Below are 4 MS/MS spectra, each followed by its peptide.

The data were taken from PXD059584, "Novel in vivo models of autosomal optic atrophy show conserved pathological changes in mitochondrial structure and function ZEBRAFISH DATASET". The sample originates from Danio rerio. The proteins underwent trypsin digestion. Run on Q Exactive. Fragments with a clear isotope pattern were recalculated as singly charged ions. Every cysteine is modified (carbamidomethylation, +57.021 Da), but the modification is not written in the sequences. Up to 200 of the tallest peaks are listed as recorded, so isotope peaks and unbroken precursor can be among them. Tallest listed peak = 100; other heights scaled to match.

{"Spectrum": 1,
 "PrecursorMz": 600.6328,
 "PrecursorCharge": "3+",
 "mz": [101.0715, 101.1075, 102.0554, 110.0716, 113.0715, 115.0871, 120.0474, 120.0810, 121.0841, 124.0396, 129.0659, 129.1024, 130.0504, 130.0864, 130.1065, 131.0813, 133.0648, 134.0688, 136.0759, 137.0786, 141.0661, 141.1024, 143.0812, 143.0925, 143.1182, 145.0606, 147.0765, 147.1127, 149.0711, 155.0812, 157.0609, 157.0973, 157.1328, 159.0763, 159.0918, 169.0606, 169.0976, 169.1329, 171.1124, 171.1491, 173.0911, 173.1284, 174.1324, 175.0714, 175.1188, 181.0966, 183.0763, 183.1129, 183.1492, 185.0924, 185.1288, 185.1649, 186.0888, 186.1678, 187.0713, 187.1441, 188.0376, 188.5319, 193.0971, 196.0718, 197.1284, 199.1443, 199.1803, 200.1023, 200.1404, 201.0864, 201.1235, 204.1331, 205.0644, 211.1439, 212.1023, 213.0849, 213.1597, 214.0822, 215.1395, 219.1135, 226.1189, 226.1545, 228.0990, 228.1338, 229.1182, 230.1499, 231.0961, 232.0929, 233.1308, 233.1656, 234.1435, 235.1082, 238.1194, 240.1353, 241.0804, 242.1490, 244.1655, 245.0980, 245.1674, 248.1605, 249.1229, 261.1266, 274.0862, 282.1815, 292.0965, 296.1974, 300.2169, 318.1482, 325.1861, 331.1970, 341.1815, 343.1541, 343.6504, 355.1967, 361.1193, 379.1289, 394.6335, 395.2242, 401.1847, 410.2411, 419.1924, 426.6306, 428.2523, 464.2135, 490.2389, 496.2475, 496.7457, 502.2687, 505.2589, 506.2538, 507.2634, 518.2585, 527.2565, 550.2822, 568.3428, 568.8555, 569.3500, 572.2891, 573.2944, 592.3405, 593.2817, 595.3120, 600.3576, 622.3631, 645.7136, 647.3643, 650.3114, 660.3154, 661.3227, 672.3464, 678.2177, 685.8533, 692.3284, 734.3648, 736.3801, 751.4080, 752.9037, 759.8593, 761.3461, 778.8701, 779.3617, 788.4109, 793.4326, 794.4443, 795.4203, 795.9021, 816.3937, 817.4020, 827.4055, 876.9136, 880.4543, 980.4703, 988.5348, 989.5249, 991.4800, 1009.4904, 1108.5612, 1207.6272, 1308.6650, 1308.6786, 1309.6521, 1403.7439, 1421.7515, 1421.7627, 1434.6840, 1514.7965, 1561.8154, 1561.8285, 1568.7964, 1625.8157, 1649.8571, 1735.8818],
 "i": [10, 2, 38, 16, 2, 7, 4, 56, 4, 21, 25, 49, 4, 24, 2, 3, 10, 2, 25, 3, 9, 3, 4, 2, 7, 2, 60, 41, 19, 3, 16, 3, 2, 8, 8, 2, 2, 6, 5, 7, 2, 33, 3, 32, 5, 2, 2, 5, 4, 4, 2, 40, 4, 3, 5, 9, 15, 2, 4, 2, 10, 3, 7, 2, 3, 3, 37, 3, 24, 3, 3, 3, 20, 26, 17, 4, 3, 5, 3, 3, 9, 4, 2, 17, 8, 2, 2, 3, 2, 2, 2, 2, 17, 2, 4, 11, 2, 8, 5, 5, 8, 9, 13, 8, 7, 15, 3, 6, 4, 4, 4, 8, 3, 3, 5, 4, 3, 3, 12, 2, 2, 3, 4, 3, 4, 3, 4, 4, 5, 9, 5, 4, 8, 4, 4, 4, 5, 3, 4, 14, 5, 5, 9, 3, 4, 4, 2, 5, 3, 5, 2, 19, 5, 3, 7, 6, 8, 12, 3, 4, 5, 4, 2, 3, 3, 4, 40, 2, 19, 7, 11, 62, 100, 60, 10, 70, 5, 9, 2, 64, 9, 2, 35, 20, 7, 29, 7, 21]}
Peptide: SSGM[+15.9949]LTVVEEEARFTK (confident, 99%)
Ion assignments: 147.1127 -> y1, 248.1605 -> y2, 395.2242 -> y3, 622.3631 -> y5, 751.4080 -> y6, 880.4543 -> y7, 1009.4904 -> y8, 1108.5612 -> y9, 1207.6272 -> y10, 1308.6786 -> y11, 1421.7627 -> y12, 1568.7964 -> y13, 1625.8157 -> y14, 175.0714 -> b2, 232.0929 -> b3, 379.1289 -> b4, 692.3284 -> b7, 129.1024 -> y1-H2O, 130.0864 -> y1-NH3, 230.1499 -> y2-H2O, 991.4800 -> y8-H2O, 496.2475 -> y8-H2O²⁺, 595.3120 -> y10-H2O²⁺, 1403.7439 -> y12-H2O, 1561.8154 -> y14-CH4SO, 157.0609 -> b2-H2O, 214.0822 -> b3-H2O, 361.1193 -> b4-H2O, 147.0765 -> a2, 145.0606 -> int SG, 171.1491 -> int VV-CO, 173.0911 -> int EA-CO, 173.1284 -> int TV-CO, 183.0763 -> int EA-H2O, 183.1129 -> int TV-H2O, 187.1441 -> int LT-CO, 197.1284 -> int LT-H2O, 199.1443 -> int VV, 201.0864 -> int EA, 201.1235 -> int TV, 205.0644 -> int GM[+15.9949], 215.1395 -> int LT, 229.1182 -> int VE, 233.1308 -> int M[+15.9949]L-CO, 249.1229 -> int FT, 261.1266 -> int M[+15.9949]L, 274.0862 -> int SGM[+15.9949]-H2O, 292.0965 -> int SGM[+15.9949], 318.1482 -> int GM[+15.9949]L, 419.1924 -> int GM[+15.9949]LT, 101.1075 -> imm K, 102.0554 -> imm E, 120.0810 -> imm F, 121.0841 -> imm F iso1, 130.1065 -> y1-H2O iso1, 174.1324 -> int TV-CO iso1, 496.7457 -> y8-H2O²⁺ iso1

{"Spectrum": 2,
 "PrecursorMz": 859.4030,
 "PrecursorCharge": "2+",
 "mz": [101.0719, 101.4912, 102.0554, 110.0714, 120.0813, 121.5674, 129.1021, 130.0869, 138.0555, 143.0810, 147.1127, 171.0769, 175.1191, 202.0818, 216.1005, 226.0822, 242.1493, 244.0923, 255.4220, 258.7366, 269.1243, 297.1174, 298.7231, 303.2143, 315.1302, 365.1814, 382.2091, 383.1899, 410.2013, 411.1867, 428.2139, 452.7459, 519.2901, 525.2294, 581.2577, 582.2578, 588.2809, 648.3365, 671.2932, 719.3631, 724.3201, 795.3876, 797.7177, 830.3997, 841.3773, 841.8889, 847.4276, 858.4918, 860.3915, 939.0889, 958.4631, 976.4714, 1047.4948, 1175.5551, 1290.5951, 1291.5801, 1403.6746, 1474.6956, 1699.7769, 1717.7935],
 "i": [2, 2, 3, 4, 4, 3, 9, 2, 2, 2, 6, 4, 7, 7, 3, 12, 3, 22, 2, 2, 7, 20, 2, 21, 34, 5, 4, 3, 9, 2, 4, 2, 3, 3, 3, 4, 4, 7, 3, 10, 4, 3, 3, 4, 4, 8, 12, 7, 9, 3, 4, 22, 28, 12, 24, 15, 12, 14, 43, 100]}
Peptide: ENALDQAEQAETDRK (confident, 99%)
Ion assignments: 147.1127 -> y1, 303.2143 -> y2, 519.2901 -> y4, 648.3365 -> y5, 719.3631 -> y6, 847.4276 -> y7, 976.4714 -> y8, 1047.4948 -> y9, 1175.5551 -> y10, 588.2809 -> y10²⁺, 1290.5951 -> y11, 1403.6746 -> y12, 1474.6956 -> y13, 244.0923 -> b2, 315.1302 -> b3, 428.2139 -> b4, 671.2932 -> b6, 129.1021 -> y1-H2O, 130.0869 -> y1-NH3, 830.3997 -> y7-NH3, 958.4631 -> y8-H2O, 226.0822 -> b2-H2O, 297.1174 -> b3-H2O, 410.2013 -> b4-H2O, 411.1867 -> b4-NH3, 525.2294 -> b5-H2O, 724.3201 -> b7-H2O, 102.0554 -> a1, 216.1005 -> a2, 1717.7935 -> prec, 101.0719 -> imm Q

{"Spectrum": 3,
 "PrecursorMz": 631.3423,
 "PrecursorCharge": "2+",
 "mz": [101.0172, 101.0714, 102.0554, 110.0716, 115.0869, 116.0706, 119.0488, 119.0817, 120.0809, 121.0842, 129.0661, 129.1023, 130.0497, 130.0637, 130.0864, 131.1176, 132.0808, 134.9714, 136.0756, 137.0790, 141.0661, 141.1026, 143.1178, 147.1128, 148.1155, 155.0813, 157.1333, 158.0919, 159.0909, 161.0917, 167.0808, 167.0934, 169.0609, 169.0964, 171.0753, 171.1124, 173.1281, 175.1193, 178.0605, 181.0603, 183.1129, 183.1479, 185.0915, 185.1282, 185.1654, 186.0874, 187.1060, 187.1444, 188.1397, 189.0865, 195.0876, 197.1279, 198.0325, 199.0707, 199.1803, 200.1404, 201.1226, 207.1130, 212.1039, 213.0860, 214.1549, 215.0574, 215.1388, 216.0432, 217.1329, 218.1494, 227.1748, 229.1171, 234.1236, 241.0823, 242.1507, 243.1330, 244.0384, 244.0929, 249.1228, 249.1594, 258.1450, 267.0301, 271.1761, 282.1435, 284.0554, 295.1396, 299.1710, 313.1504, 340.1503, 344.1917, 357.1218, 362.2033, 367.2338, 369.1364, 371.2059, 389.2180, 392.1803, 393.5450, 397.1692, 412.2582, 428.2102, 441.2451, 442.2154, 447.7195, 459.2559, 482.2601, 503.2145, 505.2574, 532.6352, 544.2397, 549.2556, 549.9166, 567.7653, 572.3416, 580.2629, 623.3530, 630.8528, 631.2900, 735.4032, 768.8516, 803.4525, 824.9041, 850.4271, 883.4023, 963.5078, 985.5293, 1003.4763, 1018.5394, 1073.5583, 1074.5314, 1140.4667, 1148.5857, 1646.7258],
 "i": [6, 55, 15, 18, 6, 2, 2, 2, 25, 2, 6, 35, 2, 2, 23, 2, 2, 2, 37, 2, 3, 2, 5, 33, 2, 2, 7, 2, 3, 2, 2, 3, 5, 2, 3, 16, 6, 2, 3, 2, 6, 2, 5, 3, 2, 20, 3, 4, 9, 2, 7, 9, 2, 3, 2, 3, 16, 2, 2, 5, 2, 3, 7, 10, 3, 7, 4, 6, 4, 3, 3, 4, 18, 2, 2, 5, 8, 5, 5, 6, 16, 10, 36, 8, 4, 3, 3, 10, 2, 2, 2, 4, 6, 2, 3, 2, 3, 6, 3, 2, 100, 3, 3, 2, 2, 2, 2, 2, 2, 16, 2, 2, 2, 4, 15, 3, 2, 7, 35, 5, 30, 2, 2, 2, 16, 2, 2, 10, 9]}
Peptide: LGQLDYLPSQK (confident, 99%)
Ion assignments: 147.1128 -> y1, 362.2033 -> y3, 459.2559 -> y4, 572.3416 -> y5, 735.4032 -> y6, 850.4271 -> y7, 963.5078 -> y8, 482.2601 -> y8²⁺, 1148.5857 -> y10, 171.1124 -> b2, 299.1710 -> b3, 412.2582 -> b4, 129.1023 -> y1-H2O, 130.0864 -> y1-NH3, 258.1450 -> y2-NH3, 344.1917 -> y3-H2O, 441.2451 -> y4-H2O, 1073.5583 -> y9-H2O, 282.1435 -> b3-NH3, 143.1178 -> a2, 271.1761 -> a3, 158.0919 -> int GQ-CO, 167.0808 -> int PS-H2O, 185.0915 -> int PS, 186.0874 -> int GQ, 201.1226 -> int LD-CO, 214.1549 -> int QL-CO, 229.1171 -> int LD, 242.1507 -> int QL, 295.1396 -> int PSQ-H2O, 313.1504 -> int PSQ, 392.1803 -> int LDY, 101.0714 -> imm Q, 136.0756 -> imm Y, 137.0790 -> imm Y iso1, 148.1155 -> y1 iso1

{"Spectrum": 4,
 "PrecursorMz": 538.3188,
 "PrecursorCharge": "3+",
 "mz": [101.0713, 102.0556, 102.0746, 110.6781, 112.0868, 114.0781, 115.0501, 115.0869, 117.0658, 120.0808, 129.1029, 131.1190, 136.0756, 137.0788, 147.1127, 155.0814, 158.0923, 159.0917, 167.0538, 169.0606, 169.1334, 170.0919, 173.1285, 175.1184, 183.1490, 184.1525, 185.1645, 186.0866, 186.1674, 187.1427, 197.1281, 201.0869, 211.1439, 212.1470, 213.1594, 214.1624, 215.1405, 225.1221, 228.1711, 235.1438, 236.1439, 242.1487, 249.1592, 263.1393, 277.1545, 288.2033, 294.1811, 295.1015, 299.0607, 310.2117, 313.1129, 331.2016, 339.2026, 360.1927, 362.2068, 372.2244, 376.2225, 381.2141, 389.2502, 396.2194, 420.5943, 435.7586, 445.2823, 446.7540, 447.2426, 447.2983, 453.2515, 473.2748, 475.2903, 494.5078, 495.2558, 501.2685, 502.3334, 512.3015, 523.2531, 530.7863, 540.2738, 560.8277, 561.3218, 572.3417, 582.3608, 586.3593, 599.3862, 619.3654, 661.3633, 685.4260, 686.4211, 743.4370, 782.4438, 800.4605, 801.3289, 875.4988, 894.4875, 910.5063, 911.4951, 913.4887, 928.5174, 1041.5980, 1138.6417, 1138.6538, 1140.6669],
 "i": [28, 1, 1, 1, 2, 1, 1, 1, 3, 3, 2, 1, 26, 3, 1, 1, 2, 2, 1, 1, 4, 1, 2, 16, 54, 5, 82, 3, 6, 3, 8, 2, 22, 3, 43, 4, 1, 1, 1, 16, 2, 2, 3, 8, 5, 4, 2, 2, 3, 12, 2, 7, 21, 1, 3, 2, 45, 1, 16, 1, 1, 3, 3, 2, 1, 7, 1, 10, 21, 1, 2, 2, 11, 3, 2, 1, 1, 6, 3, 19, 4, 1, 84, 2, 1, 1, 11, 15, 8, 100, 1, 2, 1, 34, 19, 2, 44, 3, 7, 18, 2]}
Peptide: VIYVPIQGGSPLTLR (confident, 99%)
Ion assignments: 175.1184 -> y1, 288.2033 -> y2, 389.2502 -> y3, 502.3334 -> y4, 599.3862 -> y5, 686.4211 -> y6, 743.4370 -> y7, 372.2244 -> y7²⁺, 800.4605 -> y8, 928.5174 -> y9, 1041.5980 -> y10, 1138.6538 -> y11, 619.3654 -> y12²⁺, 213.1594 -> b2, 376.2225 -> b3, 475.2903 -> b4, 572.3417 -> b5, 685.4260 -> b6, 158.0923 -> y1-NH3, 582.3608 -> y5-NH3, 782.4438 -> y8-H2O, 911.4951 -> y9-NH3, 512.3015 -> y10-H2O²⁺, 560.8277 -> y11-H2O²⁺, 561.3218 -> y11-NH3²⁺, 910.5063 -> b9-NH3, 185.1645 -> a2, 447.2983 -> a4, 115.0501 -> int GG, 169.1334 -> int VP-CO, 183.1490 -> int PI-CO, 186.0866 -> int QG, 187.1427 -> int LT-CO, 197.1281 -> int VP, 211.1439 -> int PI, 215.1405 -> int LT, 235.1438 -> int YV-CO, 242.1487 -> int IQ, 249.1592 -> int IY-CO, 263.1393 -> int YV, 277.1545 -> int IY, 310.2117 -> int VPI, 339.2026 -> int PIQ, 360.1927 -> int YVP, 473.2748 -> int IYVP, 540.2738 -> int PIQGGS, 101.0713 -> imm Q, 112.0868 -> imm R-NH3, 136.0756 -> imm Y, 102.0746 -> imm Q iso1, 137.0788 -> imm Y iso1, 184.1525 -> int PI-CO iso1, 186.1674 -> a2 iso1, 212.1470 -> int PI iso1, 214.1624 -> b2 iso1